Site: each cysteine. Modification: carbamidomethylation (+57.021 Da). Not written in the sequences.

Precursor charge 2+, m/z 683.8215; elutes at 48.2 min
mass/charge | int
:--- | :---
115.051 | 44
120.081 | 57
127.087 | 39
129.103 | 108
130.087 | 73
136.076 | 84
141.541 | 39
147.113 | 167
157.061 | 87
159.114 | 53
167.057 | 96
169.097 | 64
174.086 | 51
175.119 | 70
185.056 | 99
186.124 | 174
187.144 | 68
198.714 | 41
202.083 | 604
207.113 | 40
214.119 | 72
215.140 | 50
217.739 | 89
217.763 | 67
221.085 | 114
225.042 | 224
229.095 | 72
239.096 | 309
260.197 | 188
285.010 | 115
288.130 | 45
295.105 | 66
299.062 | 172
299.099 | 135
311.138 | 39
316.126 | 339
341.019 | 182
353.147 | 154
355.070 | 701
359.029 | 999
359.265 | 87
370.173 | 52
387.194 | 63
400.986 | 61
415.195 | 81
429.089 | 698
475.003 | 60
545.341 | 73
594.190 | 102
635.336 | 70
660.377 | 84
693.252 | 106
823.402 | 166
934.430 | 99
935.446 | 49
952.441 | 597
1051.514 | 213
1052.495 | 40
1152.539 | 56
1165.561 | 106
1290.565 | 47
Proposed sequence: SNNVEM[Dioxidation]DWVLK [90%]
Modified residues: dioxidation on M6
Chemical formula: C58H91N15O21S
Calculated monoisotopic mass: 1365.6235 Da
Precursor mass error: +3.6 ppm
Share of listed intensity explained: 38%
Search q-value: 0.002
Organism: Homo sapiens
Observed mass: 1365.628 Da
Stretches of unproven order: S1-N2
Interpreted peaks: 129.10 y1-H2O; 130.09 y1-NH3; 147.11 y1; 174.09 a2; 185.06 b2-NH3; 202.08 b2; 260.20 y2; 288.13 a3; 299.10 b3-NH3; 316.13 b3; 359.27 y3; 415.20 b4; 545.34 y4; 594.19 internal-EM[Dioxidation]DW; 660.38 y5; 823.40 y6; 934.43 y7-H2O; 952.44 y7; 1051.51 y8; 1165.56 y9

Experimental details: The material is from Homo sapiens. The digestion used trypsin. Acquired on Q Exactive with HCD.